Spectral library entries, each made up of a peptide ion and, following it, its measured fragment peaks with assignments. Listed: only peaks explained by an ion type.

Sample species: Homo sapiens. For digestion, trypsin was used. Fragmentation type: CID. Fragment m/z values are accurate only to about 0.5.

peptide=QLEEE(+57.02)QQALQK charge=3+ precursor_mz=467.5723
147.20 13 y1
257.28 11 y2-18
275.31 12 y2
334.93 17 b5-18^2
343.81 52 b5^2
358.40 22 y6^2
388.44 42 y3
398.88 21 b6-18^2
407.72 56 b6^2
451.43 30 y7^2
459.48 58 y4
460.59 12 y4 13C
498.45 25 b8-18^2
500.30 34 b4
507.31 100 b8^2
515.91 15 y8^2
554.95 36 b9-18^2
563.80 91 b9^2
587.44 81 y5
627.83 35 b10^2
668.38 17 b5-18
686.43 37 b5
715.58 32 y6
814.54 11 b6
1013.61 19 b8
Confidence: fairly high